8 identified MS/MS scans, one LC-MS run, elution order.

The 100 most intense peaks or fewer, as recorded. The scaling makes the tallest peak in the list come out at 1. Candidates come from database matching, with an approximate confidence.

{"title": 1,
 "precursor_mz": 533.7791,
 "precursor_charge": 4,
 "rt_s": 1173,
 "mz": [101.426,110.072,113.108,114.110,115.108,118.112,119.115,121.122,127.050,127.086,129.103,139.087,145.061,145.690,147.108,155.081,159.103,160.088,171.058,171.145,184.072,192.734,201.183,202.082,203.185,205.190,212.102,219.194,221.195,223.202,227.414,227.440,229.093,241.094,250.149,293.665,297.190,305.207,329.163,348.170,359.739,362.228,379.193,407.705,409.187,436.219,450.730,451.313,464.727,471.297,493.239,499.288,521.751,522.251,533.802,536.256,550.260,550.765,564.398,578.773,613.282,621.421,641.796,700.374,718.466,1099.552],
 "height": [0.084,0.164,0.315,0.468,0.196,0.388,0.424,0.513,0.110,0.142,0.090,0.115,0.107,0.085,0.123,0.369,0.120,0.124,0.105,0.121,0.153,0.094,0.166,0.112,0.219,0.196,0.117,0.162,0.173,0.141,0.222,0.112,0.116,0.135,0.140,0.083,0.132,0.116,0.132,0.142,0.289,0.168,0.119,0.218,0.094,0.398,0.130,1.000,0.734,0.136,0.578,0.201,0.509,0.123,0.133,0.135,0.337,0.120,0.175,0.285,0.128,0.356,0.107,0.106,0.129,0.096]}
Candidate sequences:
1) (itraq8)-GHSGGGGGGGGGGSGGGPGIK(itraq8): 99%
Modified residues: an iTRAQ 8-plex tag on the N-terminus and an iTRAQ 8-plex tag on K21
Precursor neutral mass: 2131.087 Da
Order not shown by the fragments: S14-G17
Peak assignments:
451.313  y1
564.398  y2
621.421  y3
718.466  y4
359.739  y4++
362.228  b1
499.288  b2
250.149  b2++
293.665  b3++
700.374  b5
379.193  b6++
407.705  b7++
436.219  b8++
464.727  b9++
493.239  b10++
521.751  b11++
550.260  b12++
578.773  b13++
613.282  b14-H2O++
641.796  b15-H2O++
471.297  a2
127.050  int SG-H2O
127.086  int GP-CO
145.061  int SG
155.081  int GP
184.072  int SGG-H2O
202.082  int SGG
212.102  int GGP
229.093  int GGGG
110.072  imm. H
113.108  tag reporter
114.110  tag reporter
115.108  tag reporter
118.112  tag reporter
119.115  tag reporter
121.122  tag reporter
522.251  b11++ M+1
550.765  b12++ M+1

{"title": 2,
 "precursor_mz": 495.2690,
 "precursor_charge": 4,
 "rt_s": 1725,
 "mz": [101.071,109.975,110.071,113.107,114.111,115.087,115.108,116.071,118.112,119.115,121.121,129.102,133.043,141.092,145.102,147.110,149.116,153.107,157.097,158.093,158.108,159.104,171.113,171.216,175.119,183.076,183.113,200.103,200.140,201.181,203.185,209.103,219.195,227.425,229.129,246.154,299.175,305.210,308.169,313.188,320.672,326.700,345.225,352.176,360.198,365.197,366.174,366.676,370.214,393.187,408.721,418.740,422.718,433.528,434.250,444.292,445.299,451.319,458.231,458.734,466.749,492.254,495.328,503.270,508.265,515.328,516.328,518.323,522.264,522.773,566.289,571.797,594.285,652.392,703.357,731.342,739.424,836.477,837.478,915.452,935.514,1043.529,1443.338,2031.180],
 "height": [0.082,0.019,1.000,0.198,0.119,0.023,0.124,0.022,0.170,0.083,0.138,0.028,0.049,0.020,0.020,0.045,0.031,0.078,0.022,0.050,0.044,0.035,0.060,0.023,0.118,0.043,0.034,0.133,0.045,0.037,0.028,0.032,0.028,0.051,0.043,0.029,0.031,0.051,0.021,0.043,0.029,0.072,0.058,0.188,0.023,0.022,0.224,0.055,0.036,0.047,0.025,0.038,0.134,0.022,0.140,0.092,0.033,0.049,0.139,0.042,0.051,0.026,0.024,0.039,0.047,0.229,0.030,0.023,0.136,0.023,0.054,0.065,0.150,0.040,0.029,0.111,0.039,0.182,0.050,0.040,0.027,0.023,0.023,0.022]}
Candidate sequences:
1) (itraq8)-EC(cam)HLAQVPSHAVVAR: 99%
Modified residues: an iTRAQ 8-plex tag on the N-terminus and carbamidomethylation on C2
Precursor neutral mass: 1977.047 Da
Order not shown by the fragments: none
Peak assignments:
175.119  y1
246.154  y2
345.225  y3
444.292  y4
515.328  y5
652.392  y6
326.700  y6++
739.424  y7
370.214  y7++
836.477  y8
418.740  y8++
434.250  b1
594.285  b2
731.342  b3
366.174  b3++
422.718  b4++
915.452  b5
458.231  b5++
1043.529  b6
522.264  b6++
571.797  b7++
158.093  y1-NH3
229.129  y2-NH3
566.289  a2
703.357  a3
171.113  int AV
200.103  int AQ
209.103  int HA
308.169  int HAV
313.188  int LAQ
393.187  int PSHA
492.254  int PSHAV
101.071  imm. Q
110.071  imm. H
133.043  imm. C(cam)
305.210  cleaved tag
113.107  tag reporter
114.111  tag reporter
115.108  tag reporter
118.112  tag reporter
119.115  tag reporter
121.121  tag reporter
366.676  b3++ M+1
445.299  y4 M+1
458.734  b5++ M+1
516.328  y5 M+1
837.478  y8 M+1

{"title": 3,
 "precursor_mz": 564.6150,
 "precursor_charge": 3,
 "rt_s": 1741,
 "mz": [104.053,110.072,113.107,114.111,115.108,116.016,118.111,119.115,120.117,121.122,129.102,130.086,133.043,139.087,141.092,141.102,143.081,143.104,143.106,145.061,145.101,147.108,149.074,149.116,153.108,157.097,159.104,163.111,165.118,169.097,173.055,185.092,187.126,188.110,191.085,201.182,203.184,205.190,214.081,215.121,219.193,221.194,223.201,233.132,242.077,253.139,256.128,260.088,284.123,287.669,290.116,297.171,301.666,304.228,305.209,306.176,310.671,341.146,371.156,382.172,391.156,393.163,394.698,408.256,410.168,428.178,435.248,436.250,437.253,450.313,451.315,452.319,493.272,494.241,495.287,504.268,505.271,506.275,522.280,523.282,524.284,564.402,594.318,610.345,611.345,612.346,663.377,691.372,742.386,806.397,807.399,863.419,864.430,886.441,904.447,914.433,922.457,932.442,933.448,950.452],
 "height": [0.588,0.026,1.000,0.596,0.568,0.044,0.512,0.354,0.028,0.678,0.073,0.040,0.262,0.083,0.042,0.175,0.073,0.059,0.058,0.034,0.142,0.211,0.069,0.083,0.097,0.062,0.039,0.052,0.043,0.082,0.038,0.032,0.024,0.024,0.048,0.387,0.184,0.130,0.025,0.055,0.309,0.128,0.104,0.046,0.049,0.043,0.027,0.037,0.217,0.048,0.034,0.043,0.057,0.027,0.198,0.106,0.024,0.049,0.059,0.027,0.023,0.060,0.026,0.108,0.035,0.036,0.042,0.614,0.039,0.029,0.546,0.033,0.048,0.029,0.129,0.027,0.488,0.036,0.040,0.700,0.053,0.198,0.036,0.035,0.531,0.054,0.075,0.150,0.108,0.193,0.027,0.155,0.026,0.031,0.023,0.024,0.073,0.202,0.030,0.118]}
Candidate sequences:
1) (itraq8)-MSPADGSMC(cam)K(itraq8): 99%
Modified residues: an iTRAQ 8-plex tag on the N-terminus, carbamidomethylation on C9 and an iTRAQ 8-plex tag on K10
Precursor neutral mass: 1690.823 Da
Order not shown by the fragments: P3-A4
Peak assignments:
451.315  y1
611.345  y2
306.176  y2++
742.386  y3
886.441  y5
436.250  b1
523.282  b2
691.372  b4
806.397  b5
863.419  b6
950.452  b7
594.318  y2-NH3
505.271  b2-H2O
932.442  b7-H2O
408.256  a1
495.287  a2
663.377  a4
922.457  a7
141.102  int PA-CO
145.061  int GS
157.097  int SP-CO
169.097  int PA
173.055  int DG
185.092  int SP
242.077  int DGS-H2O
256.128  int SPA
260.088  int DGS
284.123  int PAD
341.146  int PADG
371.156  int SPAD
428.178  int PADGS
104.053  imm. M
133.043  imm. C(cam)
305.209  cleaved tag
113.107  tag reporter
114.111  tag reporter
115.108  tag reporter
118.111  tag reporter
119.115  tag reporter
120.117  tag reporter
121.122  tag reporter
437.253  b1 M+1
452.319  y1 M+1
506.275  b2-H2O M+1
524.284  b2 M+1
612.346  y2 M+1
807.399  b5 M+1
864.430  b6 M+1
933.448  b7-H2O M+1

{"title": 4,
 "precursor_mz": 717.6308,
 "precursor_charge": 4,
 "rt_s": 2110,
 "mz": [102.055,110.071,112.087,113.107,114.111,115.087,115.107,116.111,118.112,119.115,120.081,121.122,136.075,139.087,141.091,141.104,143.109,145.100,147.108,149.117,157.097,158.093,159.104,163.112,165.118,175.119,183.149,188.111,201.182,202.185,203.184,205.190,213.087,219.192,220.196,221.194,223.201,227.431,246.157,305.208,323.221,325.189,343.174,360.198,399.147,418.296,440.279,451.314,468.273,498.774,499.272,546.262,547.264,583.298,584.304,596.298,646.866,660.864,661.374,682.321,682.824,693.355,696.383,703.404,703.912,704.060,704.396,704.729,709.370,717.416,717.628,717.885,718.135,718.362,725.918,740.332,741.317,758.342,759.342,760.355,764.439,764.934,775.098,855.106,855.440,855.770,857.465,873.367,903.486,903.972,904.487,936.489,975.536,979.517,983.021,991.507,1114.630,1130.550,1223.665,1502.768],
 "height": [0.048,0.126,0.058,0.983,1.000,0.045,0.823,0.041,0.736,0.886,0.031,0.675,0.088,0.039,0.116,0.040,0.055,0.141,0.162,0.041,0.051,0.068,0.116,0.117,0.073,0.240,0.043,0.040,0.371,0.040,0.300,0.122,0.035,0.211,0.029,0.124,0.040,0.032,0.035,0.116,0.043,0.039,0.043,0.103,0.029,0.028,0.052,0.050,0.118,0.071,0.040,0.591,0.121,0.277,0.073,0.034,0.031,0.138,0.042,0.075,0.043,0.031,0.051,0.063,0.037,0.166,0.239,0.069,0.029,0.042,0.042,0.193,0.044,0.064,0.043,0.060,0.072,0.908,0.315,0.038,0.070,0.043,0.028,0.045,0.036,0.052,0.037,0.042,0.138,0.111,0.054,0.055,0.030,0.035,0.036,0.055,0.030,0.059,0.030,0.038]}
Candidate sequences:
1) (itraq8)-YDLSGRPLNIK(itraq8)EDPDGENAR: 99%
Modified residues: an iTRAQ 8-plex tag on the N-terminus and an iTRAQ 8-plex tag on K11
Precursor neutral mass: 2866.494 Da
Order not shown by the fragments: S4-R6, P7-N9, I10-E12, P14-D15, G16-E17
Peak assignments:
175.119  y1
246.157  y2
360.198  y3
546.262  y5
758.342  y7
873.367  y8
936.489  y14++
468.273  b1
583.298  b2
696.383  b3
498.774  b6++
660.864  b9++
704.060  b13+++
158.093  y1-NH3
343.174  y3-NH3
740.332  y7-H2O
741.317  y7-NH3
979.517  b6-NH3
440.279  a1
717.628  prec++++
213.087  int DP
325.189  int PLN
399.147  int PDGE
102.055  imm. E
112.087  imm. R-NH3
136.075  imm. Y
113.107  tag reporter
114.111  tag reporter
115.107  tag reporter
116.111  tag reporter
118.112  tag reporter
119.115  tag reporter
121.122  tag reporter
499.272  b6++ M+1
547.264  y5 M+1
584.304  b2 M+1
704.396  b13+++ M+1
704.729  b13+++ M+2
759.342  y7 M+1

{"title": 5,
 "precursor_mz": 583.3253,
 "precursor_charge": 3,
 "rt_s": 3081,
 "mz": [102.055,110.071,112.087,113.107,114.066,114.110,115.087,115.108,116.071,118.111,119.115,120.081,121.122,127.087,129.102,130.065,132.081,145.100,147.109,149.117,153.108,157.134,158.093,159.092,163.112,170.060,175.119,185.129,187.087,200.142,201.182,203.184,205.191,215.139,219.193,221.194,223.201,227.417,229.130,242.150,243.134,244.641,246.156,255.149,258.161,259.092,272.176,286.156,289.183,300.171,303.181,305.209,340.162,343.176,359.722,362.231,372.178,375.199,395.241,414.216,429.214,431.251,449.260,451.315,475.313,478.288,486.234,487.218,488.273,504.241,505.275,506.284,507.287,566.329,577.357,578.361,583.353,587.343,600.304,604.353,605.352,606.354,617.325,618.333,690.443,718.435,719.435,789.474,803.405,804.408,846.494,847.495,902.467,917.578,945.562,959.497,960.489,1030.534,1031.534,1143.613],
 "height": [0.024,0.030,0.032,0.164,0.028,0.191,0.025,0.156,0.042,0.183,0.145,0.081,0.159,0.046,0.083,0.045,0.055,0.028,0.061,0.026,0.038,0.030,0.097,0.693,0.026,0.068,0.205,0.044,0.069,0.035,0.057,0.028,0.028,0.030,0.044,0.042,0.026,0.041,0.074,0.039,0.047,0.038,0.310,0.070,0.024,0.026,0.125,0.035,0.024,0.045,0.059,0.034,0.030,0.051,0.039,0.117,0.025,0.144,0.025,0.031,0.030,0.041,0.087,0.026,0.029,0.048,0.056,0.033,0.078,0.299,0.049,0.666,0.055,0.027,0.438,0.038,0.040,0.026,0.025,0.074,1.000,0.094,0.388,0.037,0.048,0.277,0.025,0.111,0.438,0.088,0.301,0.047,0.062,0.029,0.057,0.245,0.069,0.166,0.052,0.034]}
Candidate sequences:
1) (itraq8)-GSGVIAGVWLEEAR: 99%
Modified residues: an iTRAQ 8-plex tag on the N-terminus
Protein match: Plectin (PLEC, A0A452FMX3)
Taxon: Capra hircus
Precursor neutral mass: 1746.954 Da
Order not shown by the fragments: none
Peak assignments:
175.119  y1
246.156  y2
375.199  y3
504.241  y4
617.325  y5
803.405  y6
902.467  y7
959.497  y8
1030.534  y9
1143.613  y10
362.231  b1
449.260  b2
506.284  b3
605.352  b4
718.435  b5
789.474  b6
846.494  b7
945.562  b8
158.093  y1-NH3
229.130  y2-NH3
486.234  y4-H2O
487.218  y4-NH3
600.304  y5-NH3
431.251  b2-H2O
488.273  b3-H2O
587.343  b4-H2O
478.288  a3
577.357  a4
690.443  a5
157.134  int IA-CO
185.129  int IA
215.139  int LE-CO
242.150  int IAG
243.134  int LE
258.161  int VW-CO
259.092  int EE
272.176  int WL-CO
286.156  int VW
300.171  int WL
343.176  int GVW
372.178  int LEE
429.214  int WLE
102.055  imm. E
112.087  imm. R-NH3
159.092  imm. W
305.209  cleaved tag
113.107  tag reporter
114.110  tag reporter
115.108  tag reporter
118.111  tag reporter
119.115  tag reporter
121.122  tag reporter
507.287  b3 M+1
578.361  a4 M+1
606.354  b4 M+1
618.333  y5 M+1
719.435  b5 M+1
804.408  y6 M+1
847.495  b7 M+1
1031.534  y9 M+1

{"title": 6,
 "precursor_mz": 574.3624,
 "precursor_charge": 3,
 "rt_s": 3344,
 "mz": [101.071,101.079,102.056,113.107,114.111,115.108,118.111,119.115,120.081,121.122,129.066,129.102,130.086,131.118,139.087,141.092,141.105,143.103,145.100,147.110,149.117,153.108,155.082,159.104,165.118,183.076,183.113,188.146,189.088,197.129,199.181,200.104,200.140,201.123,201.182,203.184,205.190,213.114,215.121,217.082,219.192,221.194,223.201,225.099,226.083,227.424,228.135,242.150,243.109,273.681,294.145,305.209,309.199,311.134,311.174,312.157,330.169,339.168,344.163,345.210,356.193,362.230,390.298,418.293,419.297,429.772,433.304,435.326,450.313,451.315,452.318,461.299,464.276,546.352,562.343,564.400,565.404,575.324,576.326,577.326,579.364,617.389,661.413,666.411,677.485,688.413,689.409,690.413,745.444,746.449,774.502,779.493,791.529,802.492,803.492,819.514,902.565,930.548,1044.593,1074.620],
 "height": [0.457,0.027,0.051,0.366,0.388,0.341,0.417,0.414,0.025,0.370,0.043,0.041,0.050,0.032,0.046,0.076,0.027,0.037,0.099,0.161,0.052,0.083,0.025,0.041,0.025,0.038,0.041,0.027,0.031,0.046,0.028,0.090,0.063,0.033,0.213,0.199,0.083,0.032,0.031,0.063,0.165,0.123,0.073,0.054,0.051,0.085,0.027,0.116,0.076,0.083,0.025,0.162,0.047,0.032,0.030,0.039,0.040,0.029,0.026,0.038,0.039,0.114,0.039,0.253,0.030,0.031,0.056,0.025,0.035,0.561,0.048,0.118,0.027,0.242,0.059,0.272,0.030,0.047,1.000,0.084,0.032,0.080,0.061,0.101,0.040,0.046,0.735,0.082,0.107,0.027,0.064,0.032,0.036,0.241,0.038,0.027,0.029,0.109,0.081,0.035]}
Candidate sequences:
1) (itraq8)-GVDLLQNLIK(itraq8): 99%
Modified residues: an iTRAQ 8-plex tag on the N-terminus and an iTRAQ 8-plex tag on K10
Precursor neutral mass: 1720.065 Da
Order not shown by the fragments: none
Peak assignments:
451.315  y1
564.400  y2
677.485  y3
791.529  y4
362.230  b1
461.299  b2
576.326  b3
689.409  b4
802.492  b5
930.548  b6
1044.593  b7
774.502  y4-NH3
902.565  y5-NH3
433.304  a2
661.413  a4
356.193  int LQN
101.071  imm. Q
305.209  cleaved tag
113.107  tag reporter
114.111  tag reporter
115.108  tag reporter
118.111  tag reporter
119.115  tag reporter
121.122  tag reporter
452.318  y1 M+1
565.404  y2 M+1
577.326  b3 M+1
690.413  b4 M+1
803.492  b5 M+1

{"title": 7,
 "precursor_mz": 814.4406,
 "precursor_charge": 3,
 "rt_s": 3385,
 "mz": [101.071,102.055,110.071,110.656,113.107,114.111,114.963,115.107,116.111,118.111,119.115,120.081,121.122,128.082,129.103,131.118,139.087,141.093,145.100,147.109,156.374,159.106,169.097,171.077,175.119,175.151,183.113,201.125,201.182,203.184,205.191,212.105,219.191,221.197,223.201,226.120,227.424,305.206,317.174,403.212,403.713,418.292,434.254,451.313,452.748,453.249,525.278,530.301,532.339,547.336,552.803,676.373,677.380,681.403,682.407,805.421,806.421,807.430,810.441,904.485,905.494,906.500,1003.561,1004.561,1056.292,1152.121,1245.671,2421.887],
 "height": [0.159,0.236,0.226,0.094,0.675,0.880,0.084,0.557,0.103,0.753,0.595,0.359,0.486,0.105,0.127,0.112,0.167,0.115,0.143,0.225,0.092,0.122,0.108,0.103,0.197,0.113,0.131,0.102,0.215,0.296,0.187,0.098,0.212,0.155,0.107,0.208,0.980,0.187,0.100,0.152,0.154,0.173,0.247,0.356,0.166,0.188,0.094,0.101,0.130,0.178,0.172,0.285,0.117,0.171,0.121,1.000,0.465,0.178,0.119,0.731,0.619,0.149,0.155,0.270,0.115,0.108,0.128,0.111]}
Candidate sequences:
1) (itraq8)-ELEEVVTSALQQETEK(itraq8): 99%
Modified residues: an iTRAQ 8-plex tag on the N-terminus and an iTRAQ 8-plex tag on K16
Precursor neutral mass: 2440.300 Da
Order not shown by the fragments: T7-Q12, T14-E15
Peak assignments:
451.313  y1
681.403  y3
810.441  y4
434.254  b1
547.336  b2
676.373  b3
805.421  b4
904.485  b5
1003.561  b6
525.278  y6-NH3++
101.071  imm. Q
102.055  imm. E
113.107  tag reporter
114.111  tag reporter
115.107  tag reporter
116.111  tag reporter
118.111  tag reporter
119.115  tag reporter
121.122  tag reporter
677.380  b3 M+1
682.407  y3 M+1
806.421  b4 M+1
807.430  b4 M+2
905.494  b5 M+1
906.500  b5 M+2

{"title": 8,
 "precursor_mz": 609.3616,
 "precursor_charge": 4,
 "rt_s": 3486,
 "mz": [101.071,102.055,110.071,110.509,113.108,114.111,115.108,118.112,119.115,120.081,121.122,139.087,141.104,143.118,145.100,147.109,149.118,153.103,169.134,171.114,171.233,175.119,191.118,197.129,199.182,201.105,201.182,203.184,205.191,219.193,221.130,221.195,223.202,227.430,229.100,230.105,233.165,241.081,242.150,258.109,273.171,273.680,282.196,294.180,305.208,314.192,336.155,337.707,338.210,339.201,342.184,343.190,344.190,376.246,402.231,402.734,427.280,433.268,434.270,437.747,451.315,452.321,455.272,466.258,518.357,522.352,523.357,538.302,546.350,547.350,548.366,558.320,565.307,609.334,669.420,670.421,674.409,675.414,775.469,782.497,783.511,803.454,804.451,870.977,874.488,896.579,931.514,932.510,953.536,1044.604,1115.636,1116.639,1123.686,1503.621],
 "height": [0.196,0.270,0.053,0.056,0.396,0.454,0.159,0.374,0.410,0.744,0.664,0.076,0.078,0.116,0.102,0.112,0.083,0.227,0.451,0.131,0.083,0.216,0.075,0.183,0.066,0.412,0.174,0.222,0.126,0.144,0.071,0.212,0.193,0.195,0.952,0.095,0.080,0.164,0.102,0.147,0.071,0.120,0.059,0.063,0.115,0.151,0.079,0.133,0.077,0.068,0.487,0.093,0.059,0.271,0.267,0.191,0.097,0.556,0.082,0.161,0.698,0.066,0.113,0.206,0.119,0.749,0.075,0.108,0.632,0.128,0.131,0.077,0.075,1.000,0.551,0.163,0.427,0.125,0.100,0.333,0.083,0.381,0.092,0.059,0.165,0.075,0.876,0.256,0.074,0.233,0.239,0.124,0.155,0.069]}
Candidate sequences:
1) (itraq8)-AGLQEAGLAPVPMIIFAK(itraq8): 99%
Modified residues: an iTRAQ 8-plex tag on the N-terminus and an iTRAQ 8-plex tag on K18
Precursor neutral mass: 2433.417 Da
Order not shown by the fragments: P10-V11, P12-I14
Peak assignments:
451.315  y1
522.352  y2
669.420  y3
782.497  y4
1123.686  y7
376.246  b1
433.268  b2
546.350  b3
674.409  b4
803.454  b5
874.488  b6
931.514  b7
1044.604  b8
1115.636  b9
518.357  a3
143.118  int GL-CO
169.134  int PV-CO
171.114  int GL
197.129  int PV
201.105  int PM-CO
229.100  int PM
242.150  int LQ
258.109  int QE
294.180  int PVP
339.201  int GLAP
342.184  int PMI
538.302  int PVPMI
101.071  imm. Q
102.055  imm. E
305.208  cleaved tag
113.108  tag reporter
114.111  tag reporter
115.108  tag reporter
118.112  tag reporter
119.115  tag reporter
121.122  tag reporter
230.105  int PM M+1
343.190  int PMI M+1
434.270  b2 M+1
452.321  y1 M+1
523.357  y2 M+1
547.350  b3 M+1
670.421  y3 M+1
675.414  b4 M+1
804.451  b5 M+1
932.510  b7 M+1
1116.639  b9 M+1

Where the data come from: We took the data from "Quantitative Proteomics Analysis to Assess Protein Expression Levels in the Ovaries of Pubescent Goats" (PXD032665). The material is from Capra hircus. Recorded for this sample: strain: Anhui white goat; material: ovary; itraq mix: prepubertal and pubertal ovaries. Cleaved with trypsin. Instrument of acquisition: Q Exactive HF.